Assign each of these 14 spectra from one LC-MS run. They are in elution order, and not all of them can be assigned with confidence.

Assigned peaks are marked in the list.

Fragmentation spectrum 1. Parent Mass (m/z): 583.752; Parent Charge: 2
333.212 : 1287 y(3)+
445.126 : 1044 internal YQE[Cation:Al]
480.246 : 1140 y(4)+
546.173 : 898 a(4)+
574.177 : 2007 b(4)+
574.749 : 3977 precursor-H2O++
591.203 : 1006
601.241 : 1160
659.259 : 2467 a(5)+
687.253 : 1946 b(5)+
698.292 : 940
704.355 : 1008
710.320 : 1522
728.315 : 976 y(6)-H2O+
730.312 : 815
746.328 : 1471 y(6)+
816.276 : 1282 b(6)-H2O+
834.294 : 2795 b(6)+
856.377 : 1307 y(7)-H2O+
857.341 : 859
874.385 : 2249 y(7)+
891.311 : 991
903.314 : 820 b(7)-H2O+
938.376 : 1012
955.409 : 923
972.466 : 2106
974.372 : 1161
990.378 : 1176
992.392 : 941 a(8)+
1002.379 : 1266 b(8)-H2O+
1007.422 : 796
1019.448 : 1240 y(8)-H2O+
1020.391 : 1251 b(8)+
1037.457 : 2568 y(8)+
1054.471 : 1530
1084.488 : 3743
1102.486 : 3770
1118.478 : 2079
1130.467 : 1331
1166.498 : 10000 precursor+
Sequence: EYQELM[Oxidation]SVK plus an aluminium ion in place of three protons (+23.958 Da), site not determined
Confidence in the match: high, 90%
Observed mass: 1165.489 Da

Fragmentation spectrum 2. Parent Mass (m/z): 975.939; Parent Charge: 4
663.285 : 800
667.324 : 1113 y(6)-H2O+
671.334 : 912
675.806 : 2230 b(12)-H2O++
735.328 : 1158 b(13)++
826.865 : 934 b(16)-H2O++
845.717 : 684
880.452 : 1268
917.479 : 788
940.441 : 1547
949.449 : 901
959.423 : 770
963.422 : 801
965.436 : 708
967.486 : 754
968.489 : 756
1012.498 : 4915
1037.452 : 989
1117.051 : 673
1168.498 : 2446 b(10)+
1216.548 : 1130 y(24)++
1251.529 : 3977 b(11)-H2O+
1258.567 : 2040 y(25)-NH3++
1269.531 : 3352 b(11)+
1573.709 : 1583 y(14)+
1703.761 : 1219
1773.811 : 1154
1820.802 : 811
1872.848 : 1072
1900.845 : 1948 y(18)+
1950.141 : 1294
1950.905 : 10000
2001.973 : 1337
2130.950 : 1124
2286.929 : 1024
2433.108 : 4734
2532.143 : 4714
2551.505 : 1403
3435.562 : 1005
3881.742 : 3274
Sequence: EQDRAH[Oxidation]QTGETVTGSGTQTQAGATQTVEQDSSHQTGR
Confidence in the match: very low, 35%
Observed mass: 3899.727 Da

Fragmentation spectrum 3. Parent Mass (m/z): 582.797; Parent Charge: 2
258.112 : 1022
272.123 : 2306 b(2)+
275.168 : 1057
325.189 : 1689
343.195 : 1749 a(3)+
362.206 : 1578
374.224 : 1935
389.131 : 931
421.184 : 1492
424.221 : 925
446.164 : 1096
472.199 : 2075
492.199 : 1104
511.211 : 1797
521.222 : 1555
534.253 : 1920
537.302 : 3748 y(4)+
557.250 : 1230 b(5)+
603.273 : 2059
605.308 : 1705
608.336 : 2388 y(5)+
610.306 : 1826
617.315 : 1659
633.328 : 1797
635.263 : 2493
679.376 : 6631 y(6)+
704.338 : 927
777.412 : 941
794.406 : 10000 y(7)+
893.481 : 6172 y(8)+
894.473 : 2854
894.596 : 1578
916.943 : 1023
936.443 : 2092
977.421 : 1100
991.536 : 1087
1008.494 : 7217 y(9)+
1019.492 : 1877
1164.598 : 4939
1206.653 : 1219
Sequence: K[Formyl]DVDAAYLNK
Confidence in the match: high, 90%
Molecular formula: C51H81N13O18; Intensity explained: 45%; Bond coverage: 6 of 9; Protein: Keratin, type II cytoskeletal 4 (KRT4, P19013); Observed mass: 1163.579 Da

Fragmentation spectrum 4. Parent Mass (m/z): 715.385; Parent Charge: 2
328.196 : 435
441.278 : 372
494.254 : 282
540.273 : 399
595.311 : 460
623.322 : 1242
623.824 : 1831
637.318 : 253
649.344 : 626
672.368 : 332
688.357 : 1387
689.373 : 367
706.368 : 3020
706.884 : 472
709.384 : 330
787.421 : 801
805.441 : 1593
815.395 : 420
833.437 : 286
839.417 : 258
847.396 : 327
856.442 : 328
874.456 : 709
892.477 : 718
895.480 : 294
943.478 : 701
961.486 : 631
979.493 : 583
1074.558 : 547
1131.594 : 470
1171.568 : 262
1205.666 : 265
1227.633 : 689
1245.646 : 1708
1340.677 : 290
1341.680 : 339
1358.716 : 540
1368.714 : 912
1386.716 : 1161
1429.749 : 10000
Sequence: no reliable match
Observed mass: 1428.755 Da

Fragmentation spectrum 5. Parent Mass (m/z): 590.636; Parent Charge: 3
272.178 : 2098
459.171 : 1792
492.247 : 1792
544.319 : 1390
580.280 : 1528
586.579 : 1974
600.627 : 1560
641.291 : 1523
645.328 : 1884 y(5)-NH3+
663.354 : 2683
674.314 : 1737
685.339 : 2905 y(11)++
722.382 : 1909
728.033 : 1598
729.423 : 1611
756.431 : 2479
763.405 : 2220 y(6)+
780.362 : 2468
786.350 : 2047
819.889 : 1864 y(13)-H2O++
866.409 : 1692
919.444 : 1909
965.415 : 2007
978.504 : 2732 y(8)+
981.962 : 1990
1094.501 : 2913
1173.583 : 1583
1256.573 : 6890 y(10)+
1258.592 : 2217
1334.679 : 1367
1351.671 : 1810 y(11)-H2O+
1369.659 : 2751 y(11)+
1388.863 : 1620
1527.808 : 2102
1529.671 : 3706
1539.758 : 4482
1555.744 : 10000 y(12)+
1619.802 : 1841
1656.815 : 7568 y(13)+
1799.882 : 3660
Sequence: ITWLYDNTTGKQW[Oxidation]K
Confidence in the match: very low, 35%
Observed mass: 1768.886 Da

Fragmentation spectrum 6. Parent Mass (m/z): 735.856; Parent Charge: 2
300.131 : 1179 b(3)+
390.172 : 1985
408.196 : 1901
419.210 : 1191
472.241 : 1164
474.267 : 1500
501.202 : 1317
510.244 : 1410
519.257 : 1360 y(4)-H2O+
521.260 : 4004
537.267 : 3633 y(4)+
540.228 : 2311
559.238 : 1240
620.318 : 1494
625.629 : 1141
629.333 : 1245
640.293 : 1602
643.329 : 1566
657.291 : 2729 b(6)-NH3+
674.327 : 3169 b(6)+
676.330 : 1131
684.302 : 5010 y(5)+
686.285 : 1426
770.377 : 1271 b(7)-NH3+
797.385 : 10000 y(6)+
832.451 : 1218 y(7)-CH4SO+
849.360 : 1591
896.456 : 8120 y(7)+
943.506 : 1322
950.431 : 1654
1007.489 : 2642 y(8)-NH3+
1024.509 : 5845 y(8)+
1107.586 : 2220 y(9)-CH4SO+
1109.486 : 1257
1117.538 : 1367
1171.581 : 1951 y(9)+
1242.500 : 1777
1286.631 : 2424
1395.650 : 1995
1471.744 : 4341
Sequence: GQNFQVLM[Oxidation]IM[Dioxidation]NK
Confidence in the match: high, 85%
Molecular formula: C62H103N17O20S2; Intensity explained: 53%; Bond coverage: 6 of 11; Protein: Protein-glutamine gamma-glutamyltransferase E (TGM3, Q08188); Observed mass: 1469.697 Da

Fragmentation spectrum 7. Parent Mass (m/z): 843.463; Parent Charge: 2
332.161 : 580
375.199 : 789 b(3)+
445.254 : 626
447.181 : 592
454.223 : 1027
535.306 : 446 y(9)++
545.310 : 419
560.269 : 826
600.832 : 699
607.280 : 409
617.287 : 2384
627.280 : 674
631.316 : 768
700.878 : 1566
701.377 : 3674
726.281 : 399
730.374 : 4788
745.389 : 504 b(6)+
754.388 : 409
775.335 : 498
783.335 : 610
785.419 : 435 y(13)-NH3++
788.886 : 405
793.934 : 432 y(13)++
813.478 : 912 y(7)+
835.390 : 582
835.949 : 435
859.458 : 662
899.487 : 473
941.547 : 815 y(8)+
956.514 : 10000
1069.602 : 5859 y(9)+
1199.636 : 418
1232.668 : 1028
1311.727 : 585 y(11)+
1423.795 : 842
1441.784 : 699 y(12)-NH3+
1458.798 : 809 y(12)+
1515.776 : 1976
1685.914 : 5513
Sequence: VQFLEQQNKVLET[Dehydrated]K
Confidence in the match: very low, 20%
Could also be: VQFLEQQNKVLE[Dehydrated]TK, very low, 15%
Too few site-determining ions to place the modification firmly.
Observed mass: 1684.911 Da

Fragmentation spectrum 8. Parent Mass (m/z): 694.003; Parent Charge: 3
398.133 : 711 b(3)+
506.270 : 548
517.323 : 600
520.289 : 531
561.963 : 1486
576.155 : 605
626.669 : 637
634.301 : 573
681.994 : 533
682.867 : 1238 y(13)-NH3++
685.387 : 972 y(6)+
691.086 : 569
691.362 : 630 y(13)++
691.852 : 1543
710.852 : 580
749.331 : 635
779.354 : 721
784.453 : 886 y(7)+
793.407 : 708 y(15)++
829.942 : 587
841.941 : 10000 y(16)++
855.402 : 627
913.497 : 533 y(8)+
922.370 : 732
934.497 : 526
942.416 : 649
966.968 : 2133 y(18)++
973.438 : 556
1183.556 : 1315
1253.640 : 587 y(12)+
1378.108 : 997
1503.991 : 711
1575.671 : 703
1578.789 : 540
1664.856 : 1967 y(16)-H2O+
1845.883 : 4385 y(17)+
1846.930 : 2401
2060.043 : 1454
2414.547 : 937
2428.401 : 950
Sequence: FSM[Dioxidation]PGFKGEGPEVDVNLPK
Confidence in the match: high, 90%
Molecular formula: C93H142N22O30S; Intensity explained: 52%; Bond coverage: 9 of 18; Protein: Neuroblast differentiation-associated protein AHNAK (AHNAK, Q09666); Observed mass: 2078.987 Da

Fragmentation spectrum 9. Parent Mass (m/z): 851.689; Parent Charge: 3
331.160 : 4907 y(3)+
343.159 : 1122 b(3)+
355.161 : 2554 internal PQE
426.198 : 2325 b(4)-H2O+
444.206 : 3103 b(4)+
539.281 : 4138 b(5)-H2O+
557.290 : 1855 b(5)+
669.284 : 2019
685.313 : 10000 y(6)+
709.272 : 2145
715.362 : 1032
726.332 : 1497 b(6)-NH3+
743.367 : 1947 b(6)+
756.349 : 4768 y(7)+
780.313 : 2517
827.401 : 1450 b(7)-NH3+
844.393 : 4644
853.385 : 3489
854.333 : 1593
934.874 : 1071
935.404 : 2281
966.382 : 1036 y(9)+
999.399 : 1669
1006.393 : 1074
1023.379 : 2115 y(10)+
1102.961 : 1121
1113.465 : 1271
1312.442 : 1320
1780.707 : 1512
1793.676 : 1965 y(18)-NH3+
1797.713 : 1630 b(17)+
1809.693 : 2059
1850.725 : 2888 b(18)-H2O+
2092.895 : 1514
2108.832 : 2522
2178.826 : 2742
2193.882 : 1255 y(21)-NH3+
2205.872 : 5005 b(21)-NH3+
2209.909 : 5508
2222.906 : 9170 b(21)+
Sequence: DNLTLWTADNAGEEGGEAPQEPQS with an aluminium ion in place of three protons (+23.958 Da) (unlocalised)
Confidence in the match: low, 40%
Observed mass: 2552.045 Da

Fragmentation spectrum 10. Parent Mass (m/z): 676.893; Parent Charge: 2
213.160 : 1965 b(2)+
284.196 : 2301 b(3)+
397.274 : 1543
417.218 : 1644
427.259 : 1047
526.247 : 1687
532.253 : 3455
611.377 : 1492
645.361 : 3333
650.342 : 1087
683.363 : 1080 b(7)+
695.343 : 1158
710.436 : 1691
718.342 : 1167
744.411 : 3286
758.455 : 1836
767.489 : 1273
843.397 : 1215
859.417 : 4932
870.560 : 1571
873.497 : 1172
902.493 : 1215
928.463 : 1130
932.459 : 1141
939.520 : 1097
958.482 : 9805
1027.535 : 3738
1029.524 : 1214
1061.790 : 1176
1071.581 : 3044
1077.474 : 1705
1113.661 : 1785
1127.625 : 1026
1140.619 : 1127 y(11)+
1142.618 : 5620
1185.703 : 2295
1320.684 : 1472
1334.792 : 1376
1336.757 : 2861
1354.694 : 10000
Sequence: VLATQP[Oxidation]GPGRGRK
Confidence in the match: very low, 20%
Could also be: VLATQPGP[Oxidation]GRGRK, very low, 10%
Too few site-determining ions to place the modification firmly.
Observed mass: 1351.771 Da

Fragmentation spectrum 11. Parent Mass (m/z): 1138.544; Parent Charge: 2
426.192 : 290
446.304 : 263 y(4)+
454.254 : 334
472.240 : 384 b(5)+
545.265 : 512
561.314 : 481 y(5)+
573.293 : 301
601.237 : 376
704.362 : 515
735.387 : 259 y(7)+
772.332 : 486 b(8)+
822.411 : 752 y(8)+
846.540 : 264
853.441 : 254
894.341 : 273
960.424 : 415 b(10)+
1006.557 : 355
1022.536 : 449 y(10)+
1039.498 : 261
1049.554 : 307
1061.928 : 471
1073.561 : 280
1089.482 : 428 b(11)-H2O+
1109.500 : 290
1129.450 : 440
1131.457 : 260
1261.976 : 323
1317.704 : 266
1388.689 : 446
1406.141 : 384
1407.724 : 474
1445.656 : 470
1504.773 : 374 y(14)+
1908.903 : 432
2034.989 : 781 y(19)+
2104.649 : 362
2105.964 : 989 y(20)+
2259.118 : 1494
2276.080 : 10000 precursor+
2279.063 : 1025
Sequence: AVATEANN[Deamidated]STFFSISSSDLVSK
Confidence in the match: low, 60%
Could also be: AVATEAN[Deamidated]NSTFFSISSSDLVSK, very low, 25%
Too few site-determining ions to place the modification firmly.
Protein: Vacuolar protein sorting-associated protein 4B (VPS4B, O75351); Observed mass: 2275.073 Da

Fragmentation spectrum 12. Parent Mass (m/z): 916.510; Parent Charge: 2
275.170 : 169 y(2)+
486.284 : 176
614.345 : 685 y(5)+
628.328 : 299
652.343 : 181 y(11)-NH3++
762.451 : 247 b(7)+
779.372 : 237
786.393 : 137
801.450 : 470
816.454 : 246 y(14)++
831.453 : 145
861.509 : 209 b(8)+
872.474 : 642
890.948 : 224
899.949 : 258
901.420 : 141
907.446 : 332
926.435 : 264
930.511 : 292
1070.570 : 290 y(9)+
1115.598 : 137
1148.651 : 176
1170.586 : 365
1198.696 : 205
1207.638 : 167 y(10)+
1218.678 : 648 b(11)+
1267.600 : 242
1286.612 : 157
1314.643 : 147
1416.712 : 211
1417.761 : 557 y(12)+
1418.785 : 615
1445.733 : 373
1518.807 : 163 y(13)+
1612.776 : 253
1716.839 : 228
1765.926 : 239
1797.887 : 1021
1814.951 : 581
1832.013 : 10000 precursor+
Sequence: SLLTPLHVEIDPEIQK
Confidence in the match: very high, 99%
Molecular formula: C83H138N20O26; Intensity explained: 61%; Bond coverage: 8 of 15; Protein: Keratin, type II cytoskeletal 4 (KRT4, P19013); Observed mass: 1831.005 Da

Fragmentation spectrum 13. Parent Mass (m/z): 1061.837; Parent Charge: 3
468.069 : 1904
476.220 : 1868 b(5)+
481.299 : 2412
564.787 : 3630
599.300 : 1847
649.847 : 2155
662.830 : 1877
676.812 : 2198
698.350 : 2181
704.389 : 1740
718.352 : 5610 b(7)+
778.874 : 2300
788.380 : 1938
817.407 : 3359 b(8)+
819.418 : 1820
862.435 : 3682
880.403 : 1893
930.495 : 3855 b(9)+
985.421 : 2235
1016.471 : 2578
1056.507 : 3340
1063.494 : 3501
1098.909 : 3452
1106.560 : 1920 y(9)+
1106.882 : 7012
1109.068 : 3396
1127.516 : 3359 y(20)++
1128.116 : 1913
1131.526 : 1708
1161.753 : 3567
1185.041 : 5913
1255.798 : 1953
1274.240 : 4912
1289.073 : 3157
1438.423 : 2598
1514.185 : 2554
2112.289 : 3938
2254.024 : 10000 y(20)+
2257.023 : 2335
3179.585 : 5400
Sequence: AFADALEVIPMALSENSGM[Oxidation]NPIQTM[Dioxidation]TEVR
Confidence in the match: very low, 30%
Could also be: AFADALEVIPM[Oxidation]ALSENSGMNPIQTM[Dioxidation]TEVR, very low, 5%
Too few site-determining ions to place the modification firmly.
Observed mass: 3182.489 Da

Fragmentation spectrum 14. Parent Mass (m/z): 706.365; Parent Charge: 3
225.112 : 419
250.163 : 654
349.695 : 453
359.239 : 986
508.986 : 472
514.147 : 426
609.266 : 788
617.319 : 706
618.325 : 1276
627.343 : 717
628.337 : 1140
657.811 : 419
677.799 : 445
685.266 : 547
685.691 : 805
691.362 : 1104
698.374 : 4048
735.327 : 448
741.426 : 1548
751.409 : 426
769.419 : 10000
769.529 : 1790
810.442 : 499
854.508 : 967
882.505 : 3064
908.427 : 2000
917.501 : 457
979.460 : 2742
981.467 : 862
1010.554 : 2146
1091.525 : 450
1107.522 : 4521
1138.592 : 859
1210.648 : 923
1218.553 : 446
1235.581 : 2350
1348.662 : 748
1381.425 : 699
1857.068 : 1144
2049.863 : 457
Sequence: unidentified
Observed mass: 2116.073 Da

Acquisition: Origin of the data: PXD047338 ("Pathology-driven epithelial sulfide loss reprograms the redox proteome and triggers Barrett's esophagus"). Organism of origin: Homo sapiens. Experimental condition: material: esophageal biopsy. Protease used: trypsin. Instrument for these spectra: timsTOF Pro 2.